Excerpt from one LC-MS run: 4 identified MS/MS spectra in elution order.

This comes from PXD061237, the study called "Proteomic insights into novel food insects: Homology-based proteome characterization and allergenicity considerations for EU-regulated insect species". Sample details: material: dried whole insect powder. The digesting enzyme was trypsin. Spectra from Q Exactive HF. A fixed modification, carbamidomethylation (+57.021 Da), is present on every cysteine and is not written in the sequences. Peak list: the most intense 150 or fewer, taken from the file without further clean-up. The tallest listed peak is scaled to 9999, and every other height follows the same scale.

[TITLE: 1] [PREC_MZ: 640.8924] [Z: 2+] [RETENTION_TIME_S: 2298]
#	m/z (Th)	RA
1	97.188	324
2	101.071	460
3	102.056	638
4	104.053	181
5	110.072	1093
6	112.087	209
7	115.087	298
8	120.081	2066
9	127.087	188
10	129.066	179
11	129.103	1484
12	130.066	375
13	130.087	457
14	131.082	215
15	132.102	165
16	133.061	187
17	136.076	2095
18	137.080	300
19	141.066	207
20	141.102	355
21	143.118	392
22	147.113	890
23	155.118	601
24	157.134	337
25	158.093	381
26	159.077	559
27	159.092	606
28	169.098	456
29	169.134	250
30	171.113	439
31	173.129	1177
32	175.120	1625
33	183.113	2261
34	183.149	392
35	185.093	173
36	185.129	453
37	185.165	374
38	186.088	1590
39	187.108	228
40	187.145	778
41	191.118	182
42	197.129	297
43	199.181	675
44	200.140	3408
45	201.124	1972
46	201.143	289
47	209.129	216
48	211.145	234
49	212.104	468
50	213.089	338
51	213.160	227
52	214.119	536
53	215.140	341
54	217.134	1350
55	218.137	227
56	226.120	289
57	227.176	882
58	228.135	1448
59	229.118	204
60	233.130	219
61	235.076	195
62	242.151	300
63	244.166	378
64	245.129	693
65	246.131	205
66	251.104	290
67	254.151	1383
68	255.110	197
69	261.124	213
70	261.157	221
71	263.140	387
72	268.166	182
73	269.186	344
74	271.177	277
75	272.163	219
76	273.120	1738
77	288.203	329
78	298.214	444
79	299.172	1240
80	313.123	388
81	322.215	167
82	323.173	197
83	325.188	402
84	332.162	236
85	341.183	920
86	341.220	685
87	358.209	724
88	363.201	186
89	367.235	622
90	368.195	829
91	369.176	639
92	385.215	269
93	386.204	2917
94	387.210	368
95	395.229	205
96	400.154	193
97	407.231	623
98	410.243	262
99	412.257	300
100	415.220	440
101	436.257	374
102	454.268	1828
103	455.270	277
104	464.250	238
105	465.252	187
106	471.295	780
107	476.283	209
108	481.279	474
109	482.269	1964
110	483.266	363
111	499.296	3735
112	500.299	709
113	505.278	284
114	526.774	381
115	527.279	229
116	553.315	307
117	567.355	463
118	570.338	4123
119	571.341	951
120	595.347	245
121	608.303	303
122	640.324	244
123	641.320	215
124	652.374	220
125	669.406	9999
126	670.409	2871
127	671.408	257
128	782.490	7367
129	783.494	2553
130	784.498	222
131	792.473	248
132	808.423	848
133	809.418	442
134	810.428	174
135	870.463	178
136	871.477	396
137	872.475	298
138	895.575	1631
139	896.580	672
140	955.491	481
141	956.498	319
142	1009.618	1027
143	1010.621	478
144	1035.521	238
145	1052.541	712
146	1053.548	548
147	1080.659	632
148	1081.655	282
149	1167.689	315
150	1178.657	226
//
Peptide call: LSANLIVAPNLR [0.99]
PTMs: none; Bond coverage: 8 of 11; Precursor neutral mass: 1279.770 Da
Peak labels: y6 (669.41), y5 (570.34), int(NL-CO) (200.14), b4 (386.20), y6 13C (670.41), b2-H2O (183.11), b2 (201.12), int(SAN) (273.12), y8 (895.58), y1 (175.12), int(AN) (186.09), int(NL) (228.14), b3-H2O (254.15), int(ANL) (299.17), a2 (173.13), y9 (1009.62), y5 13C (571.34), int(LI) (227.18), b4-H2O (368.20), a4 (358.21), int(NLI) (341.22), int(LI-CO) (199.18), y8 13C (896.58), b4-NH3 (369.18), y10 (1080.66), int(SA) (159.08), y9 13C (1010.62), b5-H2O (481.28), int(PN) (212.10), int(AP) (169.10), int(VA) (171.11), int(PNL) (325.19), int(VA-CO) (143.12), y1-NH3 (158.09), a3 (244.17), int(IV-CO) (185.17), b4 13C (387.21), int(AP-CO) (141.10), y2 (288.20), y11 (1167.69), y5-NH3 (553.32), int(ANLI) (412.26), int(NL-CO) 13C (201.14), y10 13C (1081.66), y2-NH3 (271.18), y6 13C2 (671.41), b6-NH3 (595.35), int(IV) (213.16), y6-NH3 (652.37), b3 (272.16), int(SA-CO) (131.08), Imm-R-NH3 (112.09), int(SA-H2O) (141.07), int(SAN-H2O) (255.11), int(VAP) (268.17)

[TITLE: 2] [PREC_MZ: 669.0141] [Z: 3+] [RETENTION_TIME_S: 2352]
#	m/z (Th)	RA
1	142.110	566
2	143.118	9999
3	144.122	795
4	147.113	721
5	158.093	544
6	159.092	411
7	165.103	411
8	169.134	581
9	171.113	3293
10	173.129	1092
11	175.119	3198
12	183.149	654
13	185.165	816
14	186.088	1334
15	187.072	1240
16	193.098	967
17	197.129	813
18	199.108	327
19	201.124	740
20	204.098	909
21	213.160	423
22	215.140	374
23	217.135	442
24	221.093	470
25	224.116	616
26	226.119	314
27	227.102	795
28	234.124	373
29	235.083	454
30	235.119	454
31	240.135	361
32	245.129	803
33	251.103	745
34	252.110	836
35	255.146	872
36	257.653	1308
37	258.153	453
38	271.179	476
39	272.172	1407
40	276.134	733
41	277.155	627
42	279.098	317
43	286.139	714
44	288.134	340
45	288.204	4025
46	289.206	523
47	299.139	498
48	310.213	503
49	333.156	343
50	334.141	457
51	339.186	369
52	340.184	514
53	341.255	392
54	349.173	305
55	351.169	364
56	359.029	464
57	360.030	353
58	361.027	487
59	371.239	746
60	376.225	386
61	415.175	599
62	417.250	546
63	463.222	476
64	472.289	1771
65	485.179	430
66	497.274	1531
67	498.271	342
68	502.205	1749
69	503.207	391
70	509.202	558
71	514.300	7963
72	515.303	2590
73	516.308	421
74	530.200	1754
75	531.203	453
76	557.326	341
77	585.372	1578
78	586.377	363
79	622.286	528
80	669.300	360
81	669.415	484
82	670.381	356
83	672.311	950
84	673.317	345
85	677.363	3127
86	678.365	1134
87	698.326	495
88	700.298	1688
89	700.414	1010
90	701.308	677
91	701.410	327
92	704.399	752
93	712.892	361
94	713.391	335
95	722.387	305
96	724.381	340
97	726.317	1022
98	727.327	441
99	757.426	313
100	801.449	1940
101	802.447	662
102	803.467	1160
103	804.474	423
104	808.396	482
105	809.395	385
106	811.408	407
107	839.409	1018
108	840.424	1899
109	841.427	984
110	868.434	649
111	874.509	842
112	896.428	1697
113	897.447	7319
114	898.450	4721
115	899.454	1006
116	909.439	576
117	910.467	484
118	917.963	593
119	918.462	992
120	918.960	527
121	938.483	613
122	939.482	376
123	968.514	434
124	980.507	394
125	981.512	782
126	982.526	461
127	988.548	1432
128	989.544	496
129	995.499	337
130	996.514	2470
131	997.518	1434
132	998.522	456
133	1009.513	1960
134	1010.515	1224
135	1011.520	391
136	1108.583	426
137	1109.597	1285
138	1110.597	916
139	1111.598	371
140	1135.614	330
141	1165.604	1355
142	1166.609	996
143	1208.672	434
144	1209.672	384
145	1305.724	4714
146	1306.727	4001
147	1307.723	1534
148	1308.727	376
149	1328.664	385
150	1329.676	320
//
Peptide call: AVDYNHPVLVGYYPELR [0.99]
PTMs: none; Bond coverage: 13 of 16; Precursor neutral mass: 2004.020 Da
Peak labels: a2 (143.12), y4 (514.30), y7 (897.45), y7 13C (898.45), y11 (1305.72), y2 (288.20), y11 13C (1306.73), b2 (171.11), y1 (175.12), y5 (677.36), y4 13C (515.30), y8 (996.51), b9 (1009.51), y6 (840.42), int(DYNH) (530.20), b8 (896.43), y11 13C2 (1307.72), y4-NH3 (497.27), y8 13C (997.52), b11 (1165.60), y4²⁺ (257.65), y9 (1109.60), b9 13C (1010.52), y5 13C (678.37), y7 13C2 (899.45), b11 13C (1166.61), y15²⁺ 13C (918.46), y6 13C (841.43), int(GY-CO) (193.10), y9 13C (1110.60), int(NH) (252.11), int(VL-CO) (185.17), int(PV) (197.13), a2 13C (144.12), int(PE) (227.10), a9 (981.51), int(DY-CO) (251.10), b3 (286.14), a8 (868.43), int(NH-CO) (224.12), int(YNH) (415.18), y15²⁺ (917.96), int(PV-CO) (169.13), y15-NH3²⁺ (909.44), y3 (417.25), y1-NH3 (158.09), y15²⁺ 13C2 (918.96), y2 13C (289.21), int(PVL) (310.21), y2-NH3 (271.18), int(GY) (221.09), y8 13C2 (998.52), int(HP) (235.12), y4²⁺ 13C (258.15), int(DYNH) 13C (531.20), y10 (1208.67), b10 (1108.58), int(VL) (213.16), y4 13C2 (516.31), b9 13C2 (1011.52), b12 (1328.66), y10 13C (1209.67), y11 13C3 (1308.73), y9 13C2 (1111.60), y5²⁺ (339.19), y12-H2O²⁺ (712.89), y12-H2O²⁺ 13C (713.39), int(PE-CO) (199.11), b12 13C (1329.68), int(DY) (279.10)

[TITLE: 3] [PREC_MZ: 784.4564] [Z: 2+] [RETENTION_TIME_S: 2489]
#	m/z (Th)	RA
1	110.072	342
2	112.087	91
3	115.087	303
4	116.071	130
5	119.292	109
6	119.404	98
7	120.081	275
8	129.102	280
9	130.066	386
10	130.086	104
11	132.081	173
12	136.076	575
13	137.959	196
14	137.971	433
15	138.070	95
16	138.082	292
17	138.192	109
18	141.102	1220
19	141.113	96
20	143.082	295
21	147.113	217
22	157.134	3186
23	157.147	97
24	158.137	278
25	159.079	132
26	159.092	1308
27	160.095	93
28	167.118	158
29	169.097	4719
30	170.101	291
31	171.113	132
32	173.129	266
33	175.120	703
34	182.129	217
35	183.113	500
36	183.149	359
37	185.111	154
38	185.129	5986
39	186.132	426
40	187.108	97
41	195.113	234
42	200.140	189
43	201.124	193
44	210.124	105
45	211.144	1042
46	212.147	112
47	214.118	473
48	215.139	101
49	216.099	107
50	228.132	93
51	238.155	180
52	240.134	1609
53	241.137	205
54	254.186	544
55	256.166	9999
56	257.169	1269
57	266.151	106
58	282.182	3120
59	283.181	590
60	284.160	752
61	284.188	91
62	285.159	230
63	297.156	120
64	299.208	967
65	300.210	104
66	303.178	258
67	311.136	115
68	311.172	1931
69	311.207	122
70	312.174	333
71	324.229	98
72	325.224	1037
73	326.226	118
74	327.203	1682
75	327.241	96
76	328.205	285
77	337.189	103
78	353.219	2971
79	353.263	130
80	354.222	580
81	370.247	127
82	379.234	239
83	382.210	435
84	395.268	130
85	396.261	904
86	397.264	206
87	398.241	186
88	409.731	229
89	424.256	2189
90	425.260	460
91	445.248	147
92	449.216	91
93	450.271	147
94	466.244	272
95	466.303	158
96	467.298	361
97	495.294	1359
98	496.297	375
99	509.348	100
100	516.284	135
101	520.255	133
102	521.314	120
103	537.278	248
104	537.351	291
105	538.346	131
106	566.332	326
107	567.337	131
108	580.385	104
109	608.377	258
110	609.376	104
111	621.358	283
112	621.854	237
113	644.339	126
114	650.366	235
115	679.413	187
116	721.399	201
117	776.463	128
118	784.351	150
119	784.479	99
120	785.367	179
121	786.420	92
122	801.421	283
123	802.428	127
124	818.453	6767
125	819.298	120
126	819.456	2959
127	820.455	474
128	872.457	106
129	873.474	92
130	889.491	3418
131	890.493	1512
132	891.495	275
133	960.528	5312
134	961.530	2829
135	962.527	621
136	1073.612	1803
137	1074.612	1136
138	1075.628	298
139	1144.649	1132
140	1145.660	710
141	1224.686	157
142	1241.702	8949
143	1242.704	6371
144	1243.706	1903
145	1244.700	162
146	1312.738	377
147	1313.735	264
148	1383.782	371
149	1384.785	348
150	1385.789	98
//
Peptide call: AIAAPAIAAPALAYGAR [0.99]
PTMs: none; Bond coverage: 14 of 16; Precursor neutral mass: 1566.898 Da
Peak labels: b3 (256.17), y13 (1241.70), y8 (818.45), y13 13C (1242.70), b2 (185.13), y10 (960.53), int(AP) (169.10), y9 (889.49), a2 (157.13), int(PAI) (282.18), int(IAAP) (353.22), y8 13C (819.46), y10 13C (961.53), b5 (424.26), int(AAPA) (311.17), y13 13C2 (1243.71), y11 (1073.61), b4 (327.20), int(AAP) (240.13), y9 13C (890.49), b6 (495.29), b3 13C (257.17), int(AP-CO) (141.10), y11 13C (1074.61), y12 (1144.65), a4 (299.21), a5 (396.26), y12 13C (1145.66), y1 (175.12), y10 13C2 (962.53), int(IAAP) 13C (354.22), Imm-Y (136.08), y8 13C2 (820.46), b5 13C (425.26), b2 13C (186.13), y14 (1312.74), b6 13C (496.30), y15 (1383.78), a6 (467.30), y15 13C (1384.79), int(AAPA) 13C (312.17), int(AA-CO) (115.09), int(AA) (143.08), int(AP) 13C (170.10), b4 13C (328.21), y13²⁺ (621.36), y8-NH3 (801.42), a2 13C (158.14), y9 13C2 (891.50), y4 (466.24), y14 13C (1313.74), y3 (303.18), b7 (608.38), y5 (537.28), y13²⁺ 13C (621.85), y6 (650.37), y8²⁺ (409.73), a5 13C (397.26), int(AAP) 13C (241.14), y7 (721.40), b8 (679.41), b3-H2O (238.16), y13 13C3 (1244.70), b2-H2O (167.12), y13-NH3 (1224.69), y9²⁺ (445.25), int(PALAY) (516.28), y5-NH3 (520.26), y8-NH3 13C (802.43), y9-NH3 (872.46), a7 (580.39), b7 13C (609.38), a4 13C (300.21), y15 13C2 (1385.79), y4-NH3 (449.22), Imm-R-NH3 (112.09)

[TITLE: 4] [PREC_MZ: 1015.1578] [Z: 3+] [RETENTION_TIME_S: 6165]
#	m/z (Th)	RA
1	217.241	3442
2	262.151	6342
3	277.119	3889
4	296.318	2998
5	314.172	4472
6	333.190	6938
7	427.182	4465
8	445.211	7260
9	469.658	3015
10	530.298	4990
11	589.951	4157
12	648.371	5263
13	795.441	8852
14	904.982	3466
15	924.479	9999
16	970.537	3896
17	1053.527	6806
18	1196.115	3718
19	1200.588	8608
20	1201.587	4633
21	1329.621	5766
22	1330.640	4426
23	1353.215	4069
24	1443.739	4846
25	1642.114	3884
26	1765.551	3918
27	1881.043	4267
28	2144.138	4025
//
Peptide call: MLAEIIAEVDADGSGELEFEEFTTLASR [0.90]
PTMs: none; Bond coverage: 10 of 27; Precursor neutral mass: 3042.452 Da
Peak labels: y8 (924.48), y7 (795.44), y10 (1200.59), b4 (445.21), y3 (333.19), y9 (1053.53), y2 (262.15), y11 (1329.62), y6 (648.37), y5-NH3 (530.30), y10 13C (1201.59), int(LAE) (314.17), b9 (970.54), int(EF) (277.12)